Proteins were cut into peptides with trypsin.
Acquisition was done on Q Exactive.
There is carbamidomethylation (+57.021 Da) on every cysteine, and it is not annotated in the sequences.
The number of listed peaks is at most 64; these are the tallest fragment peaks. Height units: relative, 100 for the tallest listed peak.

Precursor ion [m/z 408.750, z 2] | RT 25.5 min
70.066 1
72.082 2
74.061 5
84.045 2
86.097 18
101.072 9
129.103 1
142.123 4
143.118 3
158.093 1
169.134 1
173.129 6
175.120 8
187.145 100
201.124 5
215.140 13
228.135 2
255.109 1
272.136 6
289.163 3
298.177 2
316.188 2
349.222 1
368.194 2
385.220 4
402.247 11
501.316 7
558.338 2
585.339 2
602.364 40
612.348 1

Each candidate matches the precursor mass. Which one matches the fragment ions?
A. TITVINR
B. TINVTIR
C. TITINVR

A; TITVINR. Matching b and y ions: 7 for A, 3 for B and 5 for C.

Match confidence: confident, 99%
Marked peaks: 175.12 -> y(1)+ +R | 289.16 -> y(2)+ +N | 402.25 -> y(3)+ +I | 501.32 -> y(4)+ +V | 602.36 -> y(5)+ +T | 215.14 -> b(2)+ +TI | 316.19 -> b(3)+ +T | 158.09 -> y(1)-NH3+ | 272.14 -> y(2)-NH3+ | 385.22 -> y(3)-NH3+ | 585.34 -> y(5)-NH3+ | 349.22 -> y(6)-H2O++ | 298.18 -> b(3)-H2O+ | 74.06 -> a(1)+ | 187.15 -> a(2)+ | 173.13 -> internal-TV-CO | 201.12 -> internal-TV | 228.14 -> internal-IN | 72.08 -> immonium V | 86.10 -> immonium L/I